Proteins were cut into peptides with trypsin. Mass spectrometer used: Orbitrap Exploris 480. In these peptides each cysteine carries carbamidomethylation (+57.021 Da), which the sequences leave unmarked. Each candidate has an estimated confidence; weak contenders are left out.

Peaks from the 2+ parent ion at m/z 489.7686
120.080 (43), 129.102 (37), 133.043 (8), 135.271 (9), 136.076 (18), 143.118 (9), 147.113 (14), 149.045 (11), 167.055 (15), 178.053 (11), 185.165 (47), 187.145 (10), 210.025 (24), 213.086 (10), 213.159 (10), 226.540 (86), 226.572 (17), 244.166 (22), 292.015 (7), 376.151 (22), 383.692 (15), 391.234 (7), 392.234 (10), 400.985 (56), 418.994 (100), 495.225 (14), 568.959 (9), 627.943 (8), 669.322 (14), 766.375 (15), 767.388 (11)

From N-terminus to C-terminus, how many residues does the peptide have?
8 residues long.

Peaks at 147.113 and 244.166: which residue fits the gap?
A residue mass of 97.053, that of proline (P), matches the observed gap of 97.053.

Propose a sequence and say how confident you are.
* LVPDYFPK (confidence 0.99)

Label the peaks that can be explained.
imm(F)	120.08
y1-H2O	129.10
imm(Y)	136.08
y1	147.11
a2	185.17
b2	213.16
y2	244.17
internal-PDY	376.15
y6(2+)	383.69
y3	391.23
y5	669.32
y6	766.38